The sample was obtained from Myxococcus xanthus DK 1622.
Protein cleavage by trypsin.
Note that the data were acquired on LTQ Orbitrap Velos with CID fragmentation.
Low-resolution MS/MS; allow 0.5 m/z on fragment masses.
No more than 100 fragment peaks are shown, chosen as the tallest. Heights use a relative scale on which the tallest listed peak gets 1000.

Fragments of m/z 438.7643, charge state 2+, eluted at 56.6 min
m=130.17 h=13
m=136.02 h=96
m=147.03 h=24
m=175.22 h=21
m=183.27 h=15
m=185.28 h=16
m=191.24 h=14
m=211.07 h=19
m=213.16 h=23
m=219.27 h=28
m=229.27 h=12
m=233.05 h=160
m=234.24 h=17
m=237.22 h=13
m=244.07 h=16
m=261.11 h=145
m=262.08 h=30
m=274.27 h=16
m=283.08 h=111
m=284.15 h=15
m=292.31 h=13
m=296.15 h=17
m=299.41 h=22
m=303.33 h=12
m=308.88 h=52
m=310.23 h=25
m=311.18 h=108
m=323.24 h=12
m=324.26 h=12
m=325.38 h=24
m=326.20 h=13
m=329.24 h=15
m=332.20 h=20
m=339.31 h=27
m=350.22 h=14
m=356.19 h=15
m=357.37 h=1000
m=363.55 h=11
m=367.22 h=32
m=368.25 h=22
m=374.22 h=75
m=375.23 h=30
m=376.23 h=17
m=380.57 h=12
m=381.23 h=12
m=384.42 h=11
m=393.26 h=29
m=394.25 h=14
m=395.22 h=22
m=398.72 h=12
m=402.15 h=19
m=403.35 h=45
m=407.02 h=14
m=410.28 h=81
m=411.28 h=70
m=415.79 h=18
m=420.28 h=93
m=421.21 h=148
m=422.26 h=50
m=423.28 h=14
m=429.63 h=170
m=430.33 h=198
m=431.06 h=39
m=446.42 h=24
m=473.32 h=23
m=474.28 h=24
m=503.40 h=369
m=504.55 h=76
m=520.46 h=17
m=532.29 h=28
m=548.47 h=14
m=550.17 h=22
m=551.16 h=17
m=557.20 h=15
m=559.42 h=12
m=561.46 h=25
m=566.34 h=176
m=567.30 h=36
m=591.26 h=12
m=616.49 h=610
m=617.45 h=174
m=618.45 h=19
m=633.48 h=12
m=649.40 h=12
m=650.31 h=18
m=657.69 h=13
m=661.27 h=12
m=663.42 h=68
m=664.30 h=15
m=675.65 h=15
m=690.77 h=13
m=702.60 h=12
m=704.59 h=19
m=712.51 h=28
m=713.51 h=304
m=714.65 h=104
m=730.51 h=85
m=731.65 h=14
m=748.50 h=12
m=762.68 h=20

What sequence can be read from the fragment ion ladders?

Neutral precursor mass: 875.514 Da, from m/z 438.7643 at charge 2+.

Series: y; read from: C-terminus; start: water plus a proton (19.018):
y? 446.42: +427.40 = an unresolved gap
y? 503.40: +56.98 = G
y? 616.49: +113.09 = L/I
y? 713.51: +97.02 = P
Last y -> MH+ (whole peptide): 163.01 = Y

b series, N-terminal residue first, counted from a proton (1.007):
b2 261.11: +260.10 = possibly E + M, or F + L/I, or L/I + M(+15.99), or P + Y
b3 374.22: +113.11 = L/I
b? 617.45: +243.23 = possibly D + K/Q, or E + N, or G + W, or R + S
b? 730.51: +113.06 = L/I
Going from the last b ion to the whole peptide (MH+ minus water): 128.00 = K/Q

From b 617.45, y 446.42 and the neutral mass: 186.34 = possibly W, or A + D, or E + G, or S + V

These singly charged ions give only part of the sequence: YPLG[186.34]L(K/Q). Any L could be I.

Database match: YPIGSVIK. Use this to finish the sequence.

186.34: SV, 186.100 by calculation
The peptide's calculated mass is 875.512 Da.

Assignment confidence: 0.99
Assignments: 261.11 is b(2), 308.88 is y(6)^2, 357.37 is y(7)^2, 374.22 is b(3), 403.35 is a(4), 429.63 is parent-H2O^2, 446.42 is y(4), 503.40 is y(5), 504.55 is y(5) 13C, 616.49 is y(6), 617.45 is b(6), 618.45 is b(6) 13C, 712.51 is b(7)-H2O, 713.51 is y(7), 714.65 is y(7) 13C, 730.51 is b(7), 731.65 is b(7) 13C